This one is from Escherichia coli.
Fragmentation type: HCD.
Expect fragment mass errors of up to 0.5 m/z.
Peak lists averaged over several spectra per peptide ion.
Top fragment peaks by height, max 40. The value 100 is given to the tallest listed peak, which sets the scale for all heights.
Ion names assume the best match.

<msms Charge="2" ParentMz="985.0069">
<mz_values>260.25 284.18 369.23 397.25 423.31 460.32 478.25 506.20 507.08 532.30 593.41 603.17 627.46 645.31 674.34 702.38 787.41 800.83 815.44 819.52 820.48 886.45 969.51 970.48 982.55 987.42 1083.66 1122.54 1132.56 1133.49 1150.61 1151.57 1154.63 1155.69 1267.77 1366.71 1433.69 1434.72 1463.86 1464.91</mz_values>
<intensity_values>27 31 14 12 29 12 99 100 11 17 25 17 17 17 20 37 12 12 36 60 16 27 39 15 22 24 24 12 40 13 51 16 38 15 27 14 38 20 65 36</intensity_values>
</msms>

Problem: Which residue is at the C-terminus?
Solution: That is lysine (K).

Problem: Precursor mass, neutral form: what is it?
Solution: The expression (m/z − 1.00728) × 2 evaluates to 1967.999 Da.

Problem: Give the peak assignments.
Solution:
y_2	260.25
y_3	423.31
y_5	593.41
y_7	819.52
y_8	982.55
y_9	1083.66
y_10	1154.63
y_11	1267.77
y_12	1366.71
y_13	1463.86
y_14²⁺	800.83
b_4	369.23
b_5	506.20
b_6	603.17
b_7	702.38
b_8	815.44
b_9	886.45
b_10	987.42
b_11	1150.61
b_14	1433.69
b_10-H2O	969.51
b_11-H2O	1132.56
a_5	478.25
a_7	674.34
a_8	787.41
b_5 iso1	507.08
y_7 iso1	820.48
b_11-H2O iso1	1133.49
b_11 iso1	1151.57
y_10 iso1	1155.69
b_14 iso1	1434.72
y_13 iso1	1464.91

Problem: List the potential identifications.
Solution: Q[-17.0265]AADHPVIATYPEGLYLK [99%]

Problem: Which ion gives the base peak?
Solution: That peak, m/z 506.20, is b_5: the first 5 residues (QAADH), charge 1+.

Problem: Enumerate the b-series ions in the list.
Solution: b4, b5, b6, b7, b8, b9, b10, b11 and b14.

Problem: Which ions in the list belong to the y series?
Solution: y2, y3, y5, y7, y8, y9, y10, y11, y12, y13 and y14.

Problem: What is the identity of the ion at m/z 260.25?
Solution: m/z 260.25: y_2, the last 2 residues (LK), charge 1+.